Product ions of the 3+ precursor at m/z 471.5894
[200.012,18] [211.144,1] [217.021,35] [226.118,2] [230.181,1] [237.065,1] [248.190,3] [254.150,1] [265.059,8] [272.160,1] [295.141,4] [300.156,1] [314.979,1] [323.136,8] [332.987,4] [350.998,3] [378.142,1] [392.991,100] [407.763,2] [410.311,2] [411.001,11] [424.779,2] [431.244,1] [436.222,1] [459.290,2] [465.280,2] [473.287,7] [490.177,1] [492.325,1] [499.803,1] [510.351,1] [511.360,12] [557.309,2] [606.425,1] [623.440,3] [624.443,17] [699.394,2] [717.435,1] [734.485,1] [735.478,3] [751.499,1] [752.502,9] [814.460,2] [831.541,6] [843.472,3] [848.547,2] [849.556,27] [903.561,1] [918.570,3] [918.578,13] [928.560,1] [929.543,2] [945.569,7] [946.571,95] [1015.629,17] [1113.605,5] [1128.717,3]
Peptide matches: {"GEIPS(ph)PQLTR(+6)PK(+4)": 0.99}
Molecular formula: C52[13C]6H96[2H]4N17O21P; Monoisotopic mass: 1411.7470 Da; Share of listed intensity explained: 27%; Bond coverage: 7 of 11; Protein match: Isoform 6 of Ankyrin repeat and KH domain-containing protein 1 (ANKHD1, Q8IWZ3-6); Species: Homo sapiens; Observed mass: 1411.746 Da
Fragment assignments: 248.190 y2, 410.311 y3, 511.360 y4, 624.443 y5, 752.502 y6, 849.556 y7, 1113.605 y9, 557.309 y9(2+), 300.156 b3, 230.181 y2-H2O, 734.485 y6-H2O, 735.478 y6-NH3, 831.541 y7-H2O, 918.578 y8-H3PO4, 1015.629 y9-H3PO4, 1128.717 y10-H3PO4, 272.160 a3, 378.142 int(IPS(ph)), 490.177 int(PS(ph)PQ)

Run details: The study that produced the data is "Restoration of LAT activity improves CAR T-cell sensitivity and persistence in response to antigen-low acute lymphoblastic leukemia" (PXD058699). Sample from Homo sapiens. enzyme=trypsin. Measured on Q Exactive HF-X. These are deconvoluted peaks, so an ion of higher charge, the precursor included, can appear at its 1+ m/z.